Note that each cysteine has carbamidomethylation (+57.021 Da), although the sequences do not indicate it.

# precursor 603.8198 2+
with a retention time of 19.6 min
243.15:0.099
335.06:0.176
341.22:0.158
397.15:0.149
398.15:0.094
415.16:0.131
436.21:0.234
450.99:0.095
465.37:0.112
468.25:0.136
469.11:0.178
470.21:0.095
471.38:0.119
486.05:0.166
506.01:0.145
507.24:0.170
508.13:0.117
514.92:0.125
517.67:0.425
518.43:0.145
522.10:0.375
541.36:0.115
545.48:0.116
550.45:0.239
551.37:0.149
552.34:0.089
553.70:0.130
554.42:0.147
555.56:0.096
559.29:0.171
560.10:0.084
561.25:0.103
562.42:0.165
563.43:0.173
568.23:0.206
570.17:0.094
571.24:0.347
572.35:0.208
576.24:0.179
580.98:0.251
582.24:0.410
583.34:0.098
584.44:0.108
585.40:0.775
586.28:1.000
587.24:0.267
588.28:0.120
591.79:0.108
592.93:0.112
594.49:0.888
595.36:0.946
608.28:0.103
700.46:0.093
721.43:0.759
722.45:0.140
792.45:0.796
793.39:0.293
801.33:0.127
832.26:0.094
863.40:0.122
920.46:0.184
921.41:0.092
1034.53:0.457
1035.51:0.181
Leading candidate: TANGAAITATSTK, 0.99
Elemental formula: C49H87N15O20
Theoretical neutral mass: 1205.6252 Da
Mass error: -0.1 ppm
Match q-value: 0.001
Termini: one end was not made by the enzyme
Stretches of unproven order: T1-A2, S11-K13
Ion assignments: 335.06 y3 | 397.15 b5-H2O | 415.16 b5 | 436.21 y4 | 468.25 b6-H2O | 507.24 y5 | 517.67 y11 2+ | 582.24 b7-NH3 | 583.34 b7-NH3 iso1 | 594.49 precursor-H2O 2+ | 608.28 y6 | 700.46 b8 | 721.43 y7 | 722.45 y7 iso1 | 792.45 y8 | 793.39 y8 iso1 | 863.40 y9 | 920.46 y10 | 921.41 y10 iso1 | 1034.53 y11 | 1035.51 y11 iso1

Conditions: enzyme=trypsin. Method used for fragmentation: CID. Low-resolution MS/MS; allow 0.5 m/z on fragment masses.